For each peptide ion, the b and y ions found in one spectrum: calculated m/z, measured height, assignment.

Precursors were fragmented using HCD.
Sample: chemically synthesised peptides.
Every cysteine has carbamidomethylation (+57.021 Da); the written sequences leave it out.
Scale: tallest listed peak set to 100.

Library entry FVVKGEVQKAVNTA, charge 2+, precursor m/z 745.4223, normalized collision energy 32
191.103[10] y2
247.144[100] b2
305.146[10] y3
346.213[17] b3
444.253[4] b8 2+
475.251[6] y5
508.300[3] b9 2+
531.329[6] b5
543.819[22] b10 2+
572.820[27] y11 2+
593.353[15] b11 2+
603.346[14] y6
622.354[19] y12 2+
650.375[10] b12 2+
660.372[14] b6
700.898[6] b13 2+
731.405[9] y7
759.440[17] b7
830.473[6] y8
887.499[19] b8
1015.594[7] b9
1016.537[34] y10
1086.631[9] b10
1144.632[18] y11
1185.699[17] b11

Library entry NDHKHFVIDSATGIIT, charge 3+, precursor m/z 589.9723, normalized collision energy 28
120.066[24] y1
233.150[23] y2
367.136[2] b3
439.717[3] b7 2+
496.259[2] b8 2+
553.773[3] b9 2+
597.289[7] b10 2+
632.807[10] b11 2+
683.331[7] b12 2+
711.842[100] b13 2+
768.384[67] b14 2+
779.358[1] b6
824.926[8] b15 2+
878.427[2] b7
991.511[2] b8
1422.676[2] b13

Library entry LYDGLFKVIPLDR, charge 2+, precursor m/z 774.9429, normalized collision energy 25
175.119[47] y1
277.155[7] b2
290.146[2] y2
392.182[9] b3
420.769[3] y7 2+
449.203[19] b4
494.303[3] y8 2+
500.283[99] y4
562.287[27] b5
579.356[100] y10 2+
613.367[62] y5
636.869[54] y11 2+
709.356[23] b6
712.435[77] y6
718.401[22] y12 2+
837.451[20] b7
840.530[73] y7
936.519[43] b8
987.599[69] y8
1049.603[52] b9
1157.704[8] y10
1272.731[17] y11
1374.767[22] b12

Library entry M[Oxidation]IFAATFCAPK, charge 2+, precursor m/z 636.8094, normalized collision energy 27
244.166[9] y2
261.127[37] b2
315.203[4] y3
408.195[25] b3
475.233[4] y4
479.232[4] b4
622.302[8] y5
723.349[18] y6
794.387[30] y7
865.424[48] y8
1012.492[100] y9
1125.576[5] y10

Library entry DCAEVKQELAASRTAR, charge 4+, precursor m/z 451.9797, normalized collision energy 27
175.119[7] y1
276.065[12] b2
331.191[4] y6 2+
366.709[16] y7 2+
410.902[14] y11 3+
423.251[11] y8 2+
443.925[21] y12 3+
476.145[4] b4
486.939[14] y13 3+
487.773[16] y9 2+
510.618[100] y14 3+
551.802[29] y10 2+
563.962[5] y15 3+
615.849[14] y11 2+
665.383[7] y12 2+

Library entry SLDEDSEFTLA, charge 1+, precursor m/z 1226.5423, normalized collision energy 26
445.193[45] b4
560.220[25] b5
647.252[57] b6
776.294[100] b7
923.363[61] b8
1024.411[93] b9
1137.495[41] b10

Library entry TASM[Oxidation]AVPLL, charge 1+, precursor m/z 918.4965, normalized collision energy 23
342.239[11] y3
407.159[2] b4
441.307[3] y4
478.197[17] b5
577.265[100] b6
674.318[2] b7
746.412[1] y7
787.402[9] b8

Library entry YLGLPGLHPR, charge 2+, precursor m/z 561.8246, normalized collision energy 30
175.119[1] y1
272.172[5] y2
277.155[18] b2
334.176[47] b3
338.698[18] y6 2+
395.240[2] y7 2+
409.231[3] y3
423.751[3] y8 2+
447.260[3] b4
480.293[2] y9 2+
544.313[2] b5
579.336[4] y5
676.389[100] y6
789.473[2] y7
846.494[35] y8
851.477[1] b8
959.578[2] y9

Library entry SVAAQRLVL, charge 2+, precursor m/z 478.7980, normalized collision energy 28
132.102[7] y1
187.108[34] b2
231.170[4] y2
258.145[9] b3
307.174[5] b6 2+
329.182[2] b4
350.229[3] y6 2+
363.716[3] b7 2+
500.355[4] y4
613.342[5] b6
628.414[14] y5
699.451[24] y6
726.426[14] b7
770.488[100] y7
825.494[7] b8

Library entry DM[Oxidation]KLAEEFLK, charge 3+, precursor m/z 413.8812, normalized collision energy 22
147.113[38] y1
204.136[7] y3 2+
260.197[25] y2
263.070[18] b2
268.658[4] y4 2+
288.147[16] b5 2+
333.179[9] y5 2+
352.668[23] b6 2+
368.697[19] y6 2+
391.165[16] b3
407.265[67] y3
417.189[13] b7 2+
425.239[5] y7 2+
489.287[75] y8 2+
490.723[7] b8 2+
504.249[30] b4
536.308[100] y4
562.805[25] y9 2+
575.286[21] b5
665.350[87] y5
704.328[10] b6
736.388[32] y6
833.371[7] b7
849.472[8] y7
980.439[7] b8